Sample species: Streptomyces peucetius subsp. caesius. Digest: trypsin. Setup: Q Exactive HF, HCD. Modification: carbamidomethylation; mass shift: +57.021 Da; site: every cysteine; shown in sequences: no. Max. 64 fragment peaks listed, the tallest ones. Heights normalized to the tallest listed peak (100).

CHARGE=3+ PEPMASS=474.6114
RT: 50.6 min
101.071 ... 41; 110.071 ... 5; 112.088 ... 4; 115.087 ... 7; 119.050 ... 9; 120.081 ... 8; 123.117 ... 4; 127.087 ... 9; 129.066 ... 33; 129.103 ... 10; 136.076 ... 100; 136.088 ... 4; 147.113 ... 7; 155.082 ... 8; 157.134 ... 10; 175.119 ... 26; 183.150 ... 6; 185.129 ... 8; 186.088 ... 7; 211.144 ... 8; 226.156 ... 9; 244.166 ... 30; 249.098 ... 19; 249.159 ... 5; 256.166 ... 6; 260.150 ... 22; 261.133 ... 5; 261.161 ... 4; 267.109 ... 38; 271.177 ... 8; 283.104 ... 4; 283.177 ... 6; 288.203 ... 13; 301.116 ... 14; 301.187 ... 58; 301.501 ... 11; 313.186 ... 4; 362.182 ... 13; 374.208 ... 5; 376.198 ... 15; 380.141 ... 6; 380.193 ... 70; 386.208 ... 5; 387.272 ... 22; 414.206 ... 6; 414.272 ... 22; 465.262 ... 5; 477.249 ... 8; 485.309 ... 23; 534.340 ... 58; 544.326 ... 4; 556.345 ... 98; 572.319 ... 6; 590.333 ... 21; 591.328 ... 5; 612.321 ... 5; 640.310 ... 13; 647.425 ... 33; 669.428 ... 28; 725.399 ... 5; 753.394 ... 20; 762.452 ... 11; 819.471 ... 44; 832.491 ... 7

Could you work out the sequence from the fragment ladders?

The 3+ precursor ion, m/z 474.6114, has neutral mass 1420.812 Da.

Here is the y series, read from the C-terminus and starting from water plus a proton (19.018):
y1 147.113: +128.095 = K
y2 244.166: +97.053 = P
y3 301.187: +57.021 = G
y4 414.272: +113.085 = L/I
y5 485.309: +71.037 = A
y6 556.345: +71.036 = A
y7 669.428: +113.083 = L/I
y8 832.491: +163.063 = Y
Beyond the last y ion, up to the whole peptide (MH+): 589.33 = a gap (residues unknown)

b ions, from the N-terminus, starting at a proton (1.007):
b2 267.109: +266.102 = a gap, perhaps E + H
b3 380.193: +113.084 = L/I
b4 477.249: +97.056 = P
b5 590.333: +113.084 = L/I
b6 753.394: +163.061 = Y

These singly charged ions give only part of the sequence: <266.102>LPLYLAALGPK. Leu and Ile weigh the same, so both are written L.

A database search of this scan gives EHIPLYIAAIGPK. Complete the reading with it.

266.102: EH, 266.102 by calculation
The peptide's calculated mass is 1420.808 Da.

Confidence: firm, 99%
Peak assignments: immonium H (110.071) | int GP-CO (127.087) | y1-H2O (129.103) | immonium Y (136.076) | y1 (147.113) | int GP (155.082) | int IA-CO (157.134) | int IP-CO (183.150) | int IA (185.129) | int IP (211.144) | y2-H2O (226.156) | y2 (244.166) | b2-H2O (249.098) | int IAA (256.166) | b2 (267.109) | y3-H2O (283.177) | y3 (301.187) | int AAIG (313.186) | b3-H2O (362.182) | int PLY (374.208) | b3 (380.193) | y4 (414.272) | b4 (477.249) | y5 (485.309) | y6 (556.345) | b5-H2O (572.319) | b5 (590.333) | y7 (669.428) | a6 (725.399) | b6 (753.394) | y8 (832.491)